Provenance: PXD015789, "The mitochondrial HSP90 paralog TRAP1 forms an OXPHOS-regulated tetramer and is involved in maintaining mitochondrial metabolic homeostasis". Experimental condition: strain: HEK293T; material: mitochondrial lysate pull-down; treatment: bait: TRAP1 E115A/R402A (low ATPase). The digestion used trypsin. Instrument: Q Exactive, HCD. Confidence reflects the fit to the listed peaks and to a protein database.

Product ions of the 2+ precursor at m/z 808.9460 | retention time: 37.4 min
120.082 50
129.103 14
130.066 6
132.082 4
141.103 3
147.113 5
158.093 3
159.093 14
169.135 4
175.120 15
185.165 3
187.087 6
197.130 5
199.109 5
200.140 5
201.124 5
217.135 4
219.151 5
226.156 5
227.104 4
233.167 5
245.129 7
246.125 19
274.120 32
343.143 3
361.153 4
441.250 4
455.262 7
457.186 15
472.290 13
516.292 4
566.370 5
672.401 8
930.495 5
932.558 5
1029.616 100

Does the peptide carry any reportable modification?
None.

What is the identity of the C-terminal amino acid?
Arginine (R).

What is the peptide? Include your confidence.
1) SWSNIPFITVPLSR: 0.99

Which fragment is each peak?
y1 at 175.120 | y4 at 472.290 | y6 at 672.401 | y8 at 932.558 | y9 at 1029.616 | b2 at 274.120 | b3 at 361.153 | y1-NH3 at 158.093 | y2-NH3 at 245.129 | y4-NH3 at 455.262 | b3-H2O at 343.143 | b4-H2O at 457.186 | a2 at 246.125 | internal VP-CO at 169.135 | internal VP at 197.130 | internal TV at 201.124 | F immonium at 120.082 | W immonium at 159.093

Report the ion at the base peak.
Identity of m/z 1029.616: y9 - the last 9 residues (PFITVPLSR), charge 1+.

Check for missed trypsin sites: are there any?
None present.